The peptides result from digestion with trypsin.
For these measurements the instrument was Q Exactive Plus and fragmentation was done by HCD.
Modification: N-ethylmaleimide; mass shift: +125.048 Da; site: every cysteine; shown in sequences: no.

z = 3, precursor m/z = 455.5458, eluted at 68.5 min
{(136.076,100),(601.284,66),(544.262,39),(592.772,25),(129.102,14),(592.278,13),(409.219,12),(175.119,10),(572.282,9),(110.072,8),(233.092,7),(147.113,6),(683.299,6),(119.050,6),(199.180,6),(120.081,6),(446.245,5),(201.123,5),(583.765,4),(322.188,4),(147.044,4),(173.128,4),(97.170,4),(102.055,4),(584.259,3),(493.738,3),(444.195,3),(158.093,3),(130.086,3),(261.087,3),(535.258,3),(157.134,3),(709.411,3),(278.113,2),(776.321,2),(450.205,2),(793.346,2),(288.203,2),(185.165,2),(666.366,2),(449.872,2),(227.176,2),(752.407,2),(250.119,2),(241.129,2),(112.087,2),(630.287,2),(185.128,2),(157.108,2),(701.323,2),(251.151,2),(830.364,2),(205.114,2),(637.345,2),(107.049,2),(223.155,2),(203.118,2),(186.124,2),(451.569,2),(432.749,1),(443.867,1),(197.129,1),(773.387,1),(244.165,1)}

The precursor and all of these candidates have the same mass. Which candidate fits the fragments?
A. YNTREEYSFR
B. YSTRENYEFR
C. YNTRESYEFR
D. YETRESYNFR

Candidate A. Count the b and y ions that match: 13 for A, 3 for B, 9 for C and 3 for D.

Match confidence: very strong
Peaks accounted for:
immonium E 102.055
immonium R-17 112.087
immonium F 120.081
immonium Y 136.076
y1-18 157.108
y1-17 158.093
y1 175.119
y3(2+) 205.114
a2 250.119
b2-17 261.087
b2 278.113
y2 322.188
y3 409.219
p-17(3+) 449.872
p-17(3+)+i 450.205
y7(2+) 493.738
b4 535.258
y8(2+) 544.262
y4 572.282
y9-18(2+) 592.278
y9-17(2+) 592.772
y9(2+) 601.284
y5 701.323
b6-17 776.321
b6 793.346
y6 830.364